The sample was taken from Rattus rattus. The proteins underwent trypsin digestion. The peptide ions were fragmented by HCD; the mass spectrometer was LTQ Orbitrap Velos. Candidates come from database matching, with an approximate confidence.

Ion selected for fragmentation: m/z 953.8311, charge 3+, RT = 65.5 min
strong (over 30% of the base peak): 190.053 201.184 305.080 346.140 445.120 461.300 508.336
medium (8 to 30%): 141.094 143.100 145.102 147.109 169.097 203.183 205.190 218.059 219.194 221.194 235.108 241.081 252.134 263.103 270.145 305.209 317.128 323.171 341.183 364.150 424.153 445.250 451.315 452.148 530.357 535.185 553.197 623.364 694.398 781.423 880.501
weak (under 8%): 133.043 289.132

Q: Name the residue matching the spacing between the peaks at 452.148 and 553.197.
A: Gap: 101.049 | Match: threonine (T) | Residue mass: 101.048

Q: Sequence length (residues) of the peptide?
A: Residues: 21.

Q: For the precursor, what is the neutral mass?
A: Applying (m/z − 1.00728) × 3 yields 2858.471 Da.

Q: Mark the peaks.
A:
Imm-C(cam) 133.043
PA internal 169.097
b1 190.053
C[+57.0215]G internal 218.059
DF-CO internal 235.108
b2-CH4SO 241.081
PAT-H2O internal 252.134
DF internal 263.103
PAT internal 270.145
b2 305.080
tag ion 305.209
C[+57.0215]GV internal 317.128
PATA internal 341.183
DFT-H2O internal 346.140
DFT internal 364.150
a3 424.153
y1 451.315
b3 452.148
y2 508.336
PK[+304.2054] internal 530.357
b4-H2O 535.185
b4 553.197
y3 623.364
y4 694.398
y5 781.423
y6 880.501

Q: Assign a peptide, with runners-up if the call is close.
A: [+42.0106]-M[+15.9949]DFTQPK[+304.2054]PATALC[+57.0215]GVVSADGK[+304.2054] (confidence 99%)

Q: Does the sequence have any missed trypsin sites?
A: Zero missed sites.

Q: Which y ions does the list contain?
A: y1, y2, y3, y4, y5 and y6.

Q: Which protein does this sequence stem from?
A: Sister chromatid cohesion protein PDS5 homolog A (Pds5a, A4L9P7, Rattus norvegicus), residues 1 to 21.